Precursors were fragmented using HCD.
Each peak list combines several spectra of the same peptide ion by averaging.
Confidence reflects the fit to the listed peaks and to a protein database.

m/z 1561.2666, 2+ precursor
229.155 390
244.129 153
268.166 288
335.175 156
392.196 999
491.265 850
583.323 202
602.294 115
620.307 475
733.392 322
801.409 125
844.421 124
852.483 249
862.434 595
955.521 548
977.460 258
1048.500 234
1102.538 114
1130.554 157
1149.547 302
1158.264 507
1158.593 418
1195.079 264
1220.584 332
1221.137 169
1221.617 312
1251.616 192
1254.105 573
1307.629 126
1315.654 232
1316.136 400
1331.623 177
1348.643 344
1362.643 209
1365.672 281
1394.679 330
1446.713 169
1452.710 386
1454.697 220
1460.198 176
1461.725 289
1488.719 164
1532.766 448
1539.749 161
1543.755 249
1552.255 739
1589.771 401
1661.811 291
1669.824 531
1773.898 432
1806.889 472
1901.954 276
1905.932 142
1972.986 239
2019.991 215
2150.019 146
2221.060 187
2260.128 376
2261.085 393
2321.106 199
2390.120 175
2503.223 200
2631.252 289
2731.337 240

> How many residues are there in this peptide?
29 amino acid residues.

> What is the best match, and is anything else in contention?
LTAITDWTAENVHHAIQATADELEVGMGK
Reliability: 99%
Competing matches: none found

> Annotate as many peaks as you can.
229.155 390 n/a
244.129 153 internal ATA
268.166 288 b(3)-H2O
335.175 156 y(3)
392.196 999 y(4)
491.265 850 y(5)
583.323 202 n/a
602.294 115 y(6)-H2O
620.307 475 y(6)
733.392 322 y(7)
801.409 125 b(7)
844.421 124 y(8)-H2O
852.483 249 n/a
862.434 595 y(8)
955.521 548 n/a
977.460 258 y(9)
1048.500 234 y(10)
1102.538 114 b(10)
1130.554 157 b(21)++
1149.547 302 y(11)
1158.264 507 n/a
1158.593 418 n/a
1195.079 264 b(22)++
1220.584 332 y(12)
1221.137 169 n/a
1221.617 312 n/a
1251.616 192 b(23)++
1254.105 573 y(23)++
1307.629 126 b(24)-NH3++
1315.654 232 b(12)
1316.136 400 b(24)++
1331.623 177 y(13)-NH3
1348.643 344 y(13)
1362.643 209 n/a
1365.672 281 b(25)++
1394.679 330 n/a
1446.713 169 n/a
1452.710 386 b(13)
1454.697 220 n/a
1460.198 176 n/a
1461.725 289 y(14)
1488.719 164 n/a
1532.766 448 y(15)
1539.749 161 n/a
1543.755 249 n/a
1552.255 739 parent-H2O++
1589.771 401 b(14)
1661.811 291 n/a
1669.824 531 y(16)
1773.898 432 b(16)
1806.889 472 y(17)
1901.954 276 b(17)
1905.932 142 n/a
1972.986 239 b(18)
2019.991 215 y(19)
2150.019 146 n/a
2221.060 187 n/a
2260.128 376 n/a
2261.085 393 n/a
2321.106 199 y(22)
2390.120 175 n/a
2503.223 200 n/a
2631.252 289 b(24)
2731.337 240 n/a

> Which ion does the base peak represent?
At m/z 392.196: y(4), corresponding to the last 4 residues (GMGK), charge 1+.

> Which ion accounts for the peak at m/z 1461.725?
The ion y(14) accounts for m/z 1461.725: the last 14 residues (IQATADELEVGMGK), charge 1+.

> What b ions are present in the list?
b7, b10, b12, b13, b14, b16, b17, b18, b21, b22, b23, b24 and b25.

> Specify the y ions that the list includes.
y3, y4, y5, y6, y7, y8, y9, y10, y11, y12, y13, y14, y15, y16, y17, y19, y22 and y23.